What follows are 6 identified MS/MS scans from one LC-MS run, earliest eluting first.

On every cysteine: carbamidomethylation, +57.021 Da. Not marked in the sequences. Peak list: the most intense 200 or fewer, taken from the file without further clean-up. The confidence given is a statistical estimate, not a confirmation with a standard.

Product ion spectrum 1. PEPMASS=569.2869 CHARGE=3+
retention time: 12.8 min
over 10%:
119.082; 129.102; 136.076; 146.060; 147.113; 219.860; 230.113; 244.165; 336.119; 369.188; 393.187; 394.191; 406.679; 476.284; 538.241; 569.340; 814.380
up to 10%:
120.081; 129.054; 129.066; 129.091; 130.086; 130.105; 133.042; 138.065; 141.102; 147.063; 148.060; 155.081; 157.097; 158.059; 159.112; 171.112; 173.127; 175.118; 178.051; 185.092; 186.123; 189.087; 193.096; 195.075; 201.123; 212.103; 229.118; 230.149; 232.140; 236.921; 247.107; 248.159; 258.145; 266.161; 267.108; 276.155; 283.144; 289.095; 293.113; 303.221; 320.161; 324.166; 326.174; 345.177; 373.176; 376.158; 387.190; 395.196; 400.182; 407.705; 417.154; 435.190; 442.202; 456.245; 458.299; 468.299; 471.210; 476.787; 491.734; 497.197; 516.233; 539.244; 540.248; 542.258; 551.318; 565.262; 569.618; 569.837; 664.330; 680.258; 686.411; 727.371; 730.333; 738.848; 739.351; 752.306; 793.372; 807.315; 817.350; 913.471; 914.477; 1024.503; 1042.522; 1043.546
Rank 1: TKDGYVEVSGKHEEK
Match confidence: very strong, 99%
Lower-ranked matches: none
Modifications: none | Bond coverage: 10 of 14 | Observed mass: 1704.839 Da
Matched peaks: y1-H2O (129.102) | y1-NH3 (130.086) | y1-H2O M+1 (130.105) | imm Y (136.076) | y1 (147.113) | b2 (230.149) | y2-H2O (258.145) | y2 (276.155) | b3 (345.177) | y3-H2O (387.190) | y7^2 (407.705) | y4 (542.258) | b5 (565.262) | b6 (664.330) | y6 (727.371) | y13-NH3^2 (730.333) | y13^2 (738.848) | y13^2 M+1 (739.351) | b7 (793.372) | y8 (913.471) | y8 M+1 (914.477) | y9-H2O (1024.503) | y9 (1042.522)

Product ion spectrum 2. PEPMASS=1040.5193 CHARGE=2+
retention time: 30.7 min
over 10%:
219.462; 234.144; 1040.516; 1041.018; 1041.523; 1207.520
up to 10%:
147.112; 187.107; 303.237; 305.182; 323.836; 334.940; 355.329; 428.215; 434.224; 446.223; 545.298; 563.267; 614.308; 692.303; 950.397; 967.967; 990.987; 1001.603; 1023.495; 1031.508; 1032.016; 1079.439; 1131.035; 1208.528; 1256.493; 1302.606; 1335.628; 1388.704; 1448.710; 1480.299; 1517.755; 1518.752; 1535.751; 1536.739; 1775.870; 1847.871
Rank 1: VSSTGLSLKKEEEEEEASK
Match confidence: very strong, 99%
Lower-ranked matches: none
Modifications: none | Bond coverage: 14 of 18 | Observed mass: 2079.024 Da
Matched peaks: y1 (147.112) | b2 (187.107) | y2 (234.144) | y3 (305.182) | y4 (434.224) | b6 (545.298) | y5 (563.267) | b7-H2O (614.308) | y6 (692.303) | y8 (950.397) | y18^2 (990.987) | b10 (1001.603) | precursor-H2O^2 (1031.508) | precursor-H2O^2 M+1 (1032.016) | precursor^2 (1040.516) | precursor^2 M+1 (1041.018) | precursor^2 M+2 (1041.523) | y9 (1079.439) | y10 (1207.520) | y10 M+1 (1208.528) | y11 (1335.628) | b13 (1388.704) | y12 (1448.710) | b14 (1517.755) | b14 M+1 (1518.752) | y13 (1535.751) | b16 (1775.870)

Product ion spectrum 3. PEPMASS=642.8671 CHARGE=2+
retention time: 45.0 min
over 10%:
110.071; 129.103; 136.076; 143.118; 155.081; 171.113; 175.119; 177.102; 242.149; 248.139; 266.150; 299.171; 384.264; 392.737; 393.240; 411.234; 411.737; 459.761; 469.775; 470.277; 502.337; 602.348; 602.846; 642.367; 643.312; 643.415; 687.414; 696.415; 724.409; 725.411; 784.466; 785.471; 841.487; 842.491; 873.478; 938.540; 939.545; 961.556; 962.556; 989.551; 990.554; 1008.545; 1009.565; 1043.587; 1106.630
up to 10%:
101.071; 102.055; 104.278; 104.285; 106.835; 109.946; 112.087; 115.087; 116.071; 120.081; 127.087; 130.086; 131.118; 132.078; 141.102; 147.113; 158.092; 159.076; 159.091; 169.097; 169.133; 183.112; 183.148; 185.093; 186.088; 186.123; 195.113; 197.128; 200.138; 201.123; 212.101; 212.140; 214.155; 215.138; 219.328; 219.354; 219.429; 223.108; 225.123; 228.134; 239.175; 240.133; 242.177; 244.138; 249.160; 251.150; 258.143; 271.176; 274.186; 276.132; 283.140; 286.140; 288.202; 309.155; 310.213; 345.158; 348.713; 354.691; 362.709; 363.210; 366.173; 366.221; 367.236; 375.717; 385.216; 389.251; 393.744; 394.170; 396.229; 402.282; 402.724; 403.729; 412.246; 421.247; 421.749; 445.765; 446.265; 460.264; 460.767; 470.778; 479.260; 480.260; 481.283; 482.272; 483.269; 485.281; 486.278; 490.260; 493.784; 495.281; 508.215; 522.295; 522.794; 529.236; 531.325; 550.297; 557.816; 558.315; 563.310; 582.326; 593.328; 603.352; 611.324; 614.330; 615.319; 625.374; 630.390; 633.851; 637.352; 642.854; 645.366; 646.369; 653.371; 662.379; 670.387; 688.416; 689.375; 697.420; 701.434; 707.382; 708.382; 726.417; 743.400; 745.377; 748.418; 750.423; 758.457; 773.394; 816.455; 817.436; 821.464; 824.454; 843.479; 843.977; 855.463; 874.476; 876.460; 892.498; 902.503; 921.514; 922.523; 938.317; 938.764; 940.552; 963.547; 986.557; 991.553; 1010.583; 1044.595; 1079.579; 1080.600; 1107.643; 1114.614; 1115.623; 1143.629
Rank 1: GLAGLGDVAEVRK
Match confidence: strong, 90%
Lower-ranked matches: none
Modifications: none | Bond coverage: 9 of 12 | Observed mass: 1283.720 Da
Matched peaks: imm E (102.055) | imm R-NH3 (112.087) | y1-H2O (129.103) | y1-NH3 (130.086) | a2 (143.118) | y1 (147.113) | b2 (171.113) | a3 (214.155) | b3 (242.149) | a4 (271.176) | b4 (299.171) | y3 (402.282) | y9^2 (493.784) | y10^2 (522.295) | y10^2 M+1 (522.794) | y4 (531.325) | y11^2 (557.816) | y11^2 M+1 (558.315) | y6 (701.434) | y7 (816.455) | y8-H2O (855.463) | y8 (873.478) | y8 M+1 (874.476) | y9 (986.557) | y10 (1043.587) | y10 M+1 (1044.595) | y11 (1114.614) | y11 M+1 (1115.623)
Probable co-eluting peptide: LQSRPAAPPAPGPGQLTLR [z=3] - y1 (175.119) | y2 (288.202) | y3 (389.251) | b4 (485.281) | y4 (502.337) | y5 (630.390) | b6 (653.371) | y6 (687.414) | b7 (724.409) | y7 (784.466) | b8 (821.464) | y8 (841.487) | y9 (938.540) | b10 (989.551) | y11 (1106.630) | b12 (1143.629)

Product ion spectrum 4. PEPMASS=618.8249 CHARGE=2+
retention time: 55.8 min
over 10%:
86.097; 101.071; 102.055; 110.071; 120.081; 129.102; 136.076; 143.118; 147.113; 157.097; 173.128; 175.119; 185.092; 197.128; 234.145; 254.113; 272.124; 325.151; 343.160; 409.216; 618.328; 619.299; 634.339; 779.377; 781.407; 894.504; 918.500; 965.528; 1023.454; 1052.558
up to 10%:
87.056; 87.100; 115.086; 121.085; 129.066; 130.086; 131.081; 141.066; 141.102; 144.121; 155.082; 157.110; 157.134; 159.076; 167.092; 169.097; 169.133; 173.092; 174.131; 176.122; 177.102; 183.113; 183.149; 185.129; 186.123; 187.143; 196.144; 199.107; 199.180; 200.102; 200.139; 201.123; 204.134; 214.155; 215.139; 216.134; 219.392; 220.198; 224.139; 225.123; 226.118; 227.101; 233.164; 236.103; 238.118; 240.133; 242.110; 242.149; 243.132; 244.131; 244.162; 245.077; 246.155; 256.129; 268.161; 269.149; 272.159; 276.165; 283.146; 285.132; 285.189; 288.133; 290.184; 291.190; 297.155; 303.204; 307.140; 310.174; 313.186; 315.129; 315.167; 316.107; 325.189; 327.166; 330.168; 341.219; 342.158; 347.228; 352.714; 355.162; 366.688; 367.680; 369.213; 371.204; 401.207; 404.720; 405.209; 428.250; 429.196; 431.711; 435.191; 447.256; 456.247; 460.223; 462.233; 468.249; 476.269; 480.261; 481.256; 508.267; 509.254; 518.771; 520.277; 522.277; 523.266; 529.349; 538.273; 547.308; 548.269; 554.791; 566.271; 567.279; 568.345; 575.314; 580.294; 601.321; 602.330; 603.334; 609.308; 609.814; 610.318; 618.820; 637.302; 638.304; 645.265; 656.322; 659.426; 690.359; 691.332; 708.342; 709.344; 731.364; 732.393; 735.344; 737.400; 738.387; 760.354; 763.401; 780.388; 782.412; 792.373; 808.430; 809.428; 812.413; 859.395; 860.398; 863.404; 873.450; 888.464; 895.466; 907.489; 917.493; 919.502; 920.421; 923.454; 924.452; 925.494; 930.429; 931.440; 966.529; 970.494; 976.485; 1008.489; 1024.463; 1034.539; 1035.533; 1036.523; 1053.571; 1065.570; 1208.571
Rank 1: SPSAIFSAELSK
Match confidence: very strong, 99%
Lower-ranked matches: none
Modifications: none | Bond coverage: 11 of 11 | Observed mass: 1235.635 Da
Matched peaks: imm L/I (86.097) | imm L/I M+1 (87.100) | imm E (102.055) | imm F (120.081) | imm F M+1 (121.085) | y1-H2O (129.102) | y1-NH3 (130.086) | int(SA-CO) (131.081) | int(SA-H2O) (141.066) | y1 (147.113) | a2 (157.097) | int(AI-CO) (157.134) | int(SA) (159.076) | int(LS-CO) (173.128) | int(LS-CO) M+1 (174.131) | int(LS-H2O) (183.113) | b2 (185.092) | int(AI) (185.129) | int(LS) (201.123) | int(EL-CO) (215.139) | y2-H2O (216.134) | int(EL-H2O) (225.123) | y2 (234.145) | int(PSA-H2O) (238.118) | int(EL) (243.132) | a3 (244.131) | b3-H2O (254.113) | int(PSA) (256.129) | b3 (272.124) | int(SAI) (272.159) | a4 (315.167) | b4-H2O (325.151) | int(ELS) (330.168) | b4 (343.160) | y3 (347.228) | int(PSAI) (369.213) | a5 (428.250) | b5 (456.247) | y4 (476.269) | y5 (547.308) | y11^2 (575.314) | y6 (634.339) | y7-H2O (763.401) | y7 (781.407) | y7 M+1 (782.412) | y9 (965.528) | y9 M+1 (966.529) | y10-NH3 (1035.533) | y10 (1052.558) | y10 M+1 (1053.571)

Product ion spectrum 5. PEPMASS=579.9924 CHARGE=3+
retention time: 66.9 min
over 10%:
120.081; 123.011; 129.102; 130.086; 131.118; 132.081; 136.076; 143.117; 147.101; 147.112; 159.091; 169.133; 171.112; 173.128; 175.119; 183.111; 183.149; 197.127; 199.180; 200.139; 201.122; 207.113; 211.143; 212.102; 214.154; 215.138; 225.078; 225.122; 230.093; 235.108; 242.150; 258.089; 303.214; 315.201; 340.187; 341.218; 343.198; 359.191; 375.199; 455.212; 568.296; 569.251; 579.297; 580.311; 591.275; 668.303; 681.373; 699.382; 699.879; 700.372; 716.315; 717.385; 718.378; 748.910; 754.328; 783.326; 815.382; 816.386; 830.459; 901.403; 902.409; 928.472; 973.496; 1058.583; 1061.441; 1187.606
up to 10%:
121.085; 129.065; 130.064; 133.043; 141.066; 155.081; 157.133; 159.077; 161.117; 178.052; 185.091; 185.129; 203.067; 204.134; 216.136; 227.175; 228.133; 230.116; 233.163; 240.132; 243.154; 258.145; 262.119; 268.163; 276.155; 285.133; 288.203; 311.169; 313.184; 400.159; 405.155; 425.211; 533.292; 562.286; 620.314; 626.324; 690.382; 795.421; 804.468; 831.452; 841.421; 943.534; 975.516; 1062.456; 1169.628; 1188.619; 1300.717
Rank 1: IQVPIEDILPSKEEK
Match confidence: very strong, 99%
Lower-ranked matches: none
Modifications: none | Bond coverage: 12 of 14 | Observed mass: 1736.955 Da
Matched peaks: y1-H2O (129.102) | y1-NH3 (130.086) | y1 (147.112) | a2 (214.154) | b2-NH3 (225.122) | b2 (242.150) | b2 M+1 (243.154) | y2-H2O (258.145) | y2 (276.155) | int(PSK) (313.184) | int(PIE) (340.187) | b3 (341.218) | y6^2 (359.191) | int(PIED) (455.212) | y4 (533.292) | int(PIEDI) (568.296) | y5 (620.314) | y12-H2O^2 (690.382) | y12^2 (699.382) | y12^2 M+1 (699.879) | y6 (717.385) | y13^2 (748.910) | b7 (795.421) | y7 (830.459) | y8 (943.534) | y9 (1058.583) | y10 (1187.606) | y10 M+1 (1188.619) | y11 (1300.717)
Probable co-eluting peptide: FHDLLSQLDDQYSR [z=3] - y1 (175.119) | b2 (285.133) | b3 (400.159) | y3 (425.211) | b5 (626.324) | y6 (783.326) | b7 (841.421)

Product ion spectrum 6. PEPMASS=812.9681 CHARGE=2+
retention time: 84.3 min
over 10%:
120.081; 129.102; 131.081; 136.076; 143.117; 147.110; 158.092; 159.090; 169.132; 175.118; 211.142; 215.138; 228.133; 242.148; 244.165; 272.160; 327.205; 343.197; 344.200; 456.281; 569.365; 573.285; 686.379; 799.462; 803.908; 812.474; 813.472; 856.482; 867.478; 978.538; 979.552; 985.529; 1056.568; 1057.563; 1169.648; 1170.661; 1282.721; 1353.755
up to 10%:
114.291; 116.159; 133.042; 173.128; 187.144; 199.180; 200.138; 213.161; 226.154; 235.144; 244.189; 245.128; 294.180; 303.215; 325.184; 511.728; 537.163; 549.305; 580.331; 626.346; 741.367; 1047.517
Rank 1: TIQIIAFLAGLSYSK
Match confidence: strong, 90%
Lower-ranked matches: none
Modifications: none | Bond coverage: 6 of 14 | Observed mass: 1623.922 Da
Matched peaks: imm F (120.081) | y1-H2O (129.102) | imm Y (136.076) | y1 (147.110) | a2 (187.144) | b2 (215.138) | int(LAG) (242.148) | b3-H2O (325.184) | b3 (343.197) | b3 M+1 (344.200) | b4 (456.281) | b5 (569.365) | y9 (985.529) | y10 (1056.568) | y10 M+1 (1057.563) | y11 (1169.648) | y11 M+1 (1170.661) | y12 (1282.721)

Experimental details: The analysed material came from Homo sapiens. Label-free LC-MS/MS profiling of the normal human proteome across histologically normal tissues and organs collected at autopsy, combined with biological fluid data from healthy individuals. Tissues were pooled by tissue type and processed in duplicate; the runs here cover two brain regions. Pulverized frozen autopsy tissue extracted with 0.2% RapiGest in ammonium bicarbonate, pooled by tissue type, reduced with DTT, alkylated with iodoacetamide, trypsin digested; label-free LC-MS/MS on Q Exactive HF-X. The sample: material: medulla oblongata; clinical group: normal. The enzyme used for digestion was trypsin. Fragmentation: HCD.